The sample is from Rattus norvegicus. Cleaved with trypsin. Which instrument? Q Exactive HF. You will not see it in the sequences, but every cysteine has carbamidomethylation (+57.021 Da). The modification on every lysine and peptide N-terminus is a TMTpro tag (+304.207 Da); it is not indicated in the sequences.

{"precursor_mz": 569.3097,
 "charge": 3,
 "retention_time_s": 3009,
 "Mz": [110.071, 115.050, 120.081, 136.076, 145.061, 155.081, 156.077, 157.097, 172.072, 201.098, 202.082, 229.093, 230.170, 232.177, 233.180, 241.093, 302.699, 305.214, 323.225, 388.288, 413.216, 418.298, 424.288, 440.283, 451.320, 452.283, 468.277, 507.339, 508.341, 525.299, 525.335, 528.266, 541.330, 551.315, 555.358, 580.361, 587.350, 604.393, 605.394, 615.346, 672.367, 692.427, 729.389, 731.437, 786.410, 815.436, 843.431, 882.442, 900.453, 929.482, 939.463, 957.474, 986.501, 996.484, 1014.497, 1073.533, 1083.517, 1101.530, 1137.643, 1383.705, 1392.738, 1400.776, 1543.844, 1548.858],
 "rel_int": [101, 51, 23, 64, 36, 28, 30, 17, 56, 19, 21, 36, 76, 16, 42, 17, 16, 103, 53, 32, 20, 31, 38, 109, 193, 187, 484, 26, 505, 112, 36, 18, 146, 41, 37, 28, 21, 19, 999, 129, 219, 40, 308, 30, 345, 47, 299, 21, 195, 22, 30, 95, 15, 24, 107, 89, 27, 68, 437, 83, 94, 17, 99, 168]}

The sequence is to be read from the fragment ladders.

The 3+ precursor at m/z 569.3097 corresponds to a neutral mass of 1704.907 Da.

y series, reading in from the C-terminus, initial value water plus a proton (19.018):
y1 451.320: +432.302 = K(+304.21)
y2 508.341: +57.021 = G
y3 605.394: +97.053 = P
y4 692.427: +87.033 = S
From: last y ion; to: whole peptide (MH+); difference: 1013.49 = a gap (residues unknown)

b ions in order from the N-terminus, measured from a proton (1.007):
b1 452.283: +451.276 = F with the terminal +304.21
b2 615.346: +163.063 = Y
b3 672.367: +57.021 = G
b4 729.389: +57.022 = G
b5 786.410: +57.021 = G
b6 843.431: +57.021 = G
b7 900.453: +57.022 = G
b8 957.474: +57.021 = G
b9 1014.497: +57.023 = G
b10 1101.530: +87.033 = S
Last b -> MH+ - H2O (whole peptide): 586.37 = a gap (residues unknown)

Answer: the peptide is FYGGGGGGGSPGK, with calculated mass 1704.908 Da.

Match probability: 0.99
Annotation:
115.050: int(GG)
120.081: Imm-F
136.076: Imm-Y
145.061: int(GS)
155.081: int(PG)
172.072: int(GGG)
202.082: int(GGS)
229.093: int(GGGG)
305.214: intact tag
424.288: a1
451.320: y1
452.283: b1
508.341: y2
587.350: a2
605.394: y3
615.346: b2
672.367: b3
692.427: y4
729.389: b4
731.437: y5-18
786.410: b5
815.436: a6
843.431: b6
882.442: b7-18
900.453: b7
929.482: a8
939.463: b8-18
957.474: b8
986.501: a9
996.484: b9-18
1014.497: b9
1073.533: a10
1083.517: b10-18
1101.530: b10